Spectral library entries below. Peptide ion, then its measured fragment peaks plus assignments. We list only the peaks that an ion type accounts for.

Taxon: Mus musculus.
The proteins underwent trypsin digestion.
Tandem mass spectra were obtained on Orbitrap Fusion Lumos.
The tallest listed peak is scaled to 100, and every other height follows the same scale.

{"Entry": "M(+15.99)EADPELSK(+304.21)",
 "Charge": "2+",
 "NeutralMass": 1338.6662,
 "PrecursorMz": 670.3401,
 "masses": [538.351, 877.529, 451.319, 277.085, 651.435, 249.090, 348.122, 259.074, 284.124, 213.087, 399.151, 305.214, 780.478, 463.149, 342.129, 340.186, 330.111, 762.467, 859.519, 430.263, 992.555, 427.218],
 "heights": [100.0, 81.6, 60.5, 56.8, 49.2, 45.0, 39.2, 34.1, 29.9, 29.8, 28.9, 28.0, 20.4, 18.9, 11.5, 9.6, 8.2, 6.0, 5.5, 3.9, 3.8, 3.8],
 "ann": ["y2", "y5", "y1", "b2", "y3", "a2", "b3", "b2-H2O", "b3-CH4SO", "b2-CH4SO", "b4-CH4SO", "cleaved tag", "y4", "b4", "internal DPE", "internal PEL", "b3-H2O", "y4-H2O", "y5-H2O", "y5-H2O^2+", "y6", "internal PELS"]}
Confidence in the match: near certain

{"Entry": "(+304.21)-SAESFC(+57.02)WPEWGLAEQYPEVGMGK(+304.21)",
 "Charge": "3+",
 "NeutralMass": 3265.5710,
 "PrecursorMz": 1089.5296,
 "masses": [986.455, 1021.565, 696.403, 1172.533, 592.325, 159.091, 305.214, 451.319, 508.341, 326.171, 958.460, 679.358, 826.426, 470.203, 1144.535, 1398.628, 795.469, 463.283, 136.075, 392.246, 413.181, 639.382, 798.432, 808.413, 1184.633, 120.080],
 "heights": [100.0, 73.9, 62.5, 53.1, 51.6, 47.9, 46.0, 42.9, 42.0, 35.0, 32.4, 31.5, 29.7, 29.3, 26.5, 26.4, 24.6, 20.2, 18.2, 16.9, 15.8, 14.0, 12.0, 11.7, 10.4, 10.0],
 "ann": ["b6", "y7", "y4", "b7", "b3", "immonium W", "cleaved tag", "y1", "y2", "internal PEV", "a6", "b4", "b5", "internal PEWG", "a7", "b9", "y5", "b2", "immonium Y", "b1", "internal WPE", "y3", "a5", "b5-H2O", "y8", "immonium F"]}
Confidence in the match: near certain

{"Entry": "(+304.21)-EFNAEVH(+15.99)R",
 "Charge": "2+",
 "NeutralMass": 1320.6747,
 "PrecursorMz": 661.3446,
 "masses": [175.118, 158.092, 888.431, 311.146, 434.256, 695.367, 427.240, 305.214, 766.404, 110.071, 895.446, 724.335, 627.320, 741.364, 410.214, 581.324, 462.198, 406.262, 610.293, 315.130, 112.087, 120.080, 333.155, 556.283, 328.172, 453.209, 553.329, 667.371, 867.454, 738.407, 871.404],
 "heights": [100.0, 53.4, 50.4, 50.1, 44.5, 40.1, 39.2, 30.1, 28.6, 27.6, 26.4, 22.5, 18.9, 15.9, 15.0, 15.0, 14.8, 14.6, 13.5, 13.3, 12.6, 11.8, 11.1, 11.0, 10.7, 9.0, 8.2, 8.1, 8.0, 7.7, 7.5],
 "ann": ["y1", "y1-NH3", "y7", "y2-NH3", "b1", "b3", "y3", "cleaved tag", "b4", "immonium H", "b5", "y6-NH3", "y5", "y6", "y3-NH3", "b2", "internal FNAE", "a1", "y5-NH3", "internal NAE", "immonium R-NH3", "immonium F", "internal FNA", "y4", "y2", "internal AEVH(+15.99)", "a2", "a3", "a5", "a4", "y7-NH3"]}
Confidence in the match: very likely

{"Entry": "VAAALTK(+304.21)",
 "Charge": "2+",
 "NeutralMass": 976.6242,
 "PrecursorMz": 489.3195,
 "masses": [552.367, 171.113, 242.150, 451.320, 143.118, 665.451, 214.118, 305.214, 736.488, 313.187, 285.192, 647.441, 807.525, 327.203, 256.165, 534.356],
 "heights": [100.0, 72.8, 64.2, 60.2, 29.7, 29.3, 22.5, 15.9, 12.6, 12.5, 10.0, 6.1, 6.1, 5.1, 5.1, 4.0],
 "ann": ["y2", "b2", "b3", "y1", "a2", "y3", "internal AAA", "cleaved tag", "y4", "b4", "a4", "y3-H2O", "y5", "internal AAAL", "internal AAL", "y2-H2O"]}
Confidence in the match: very likely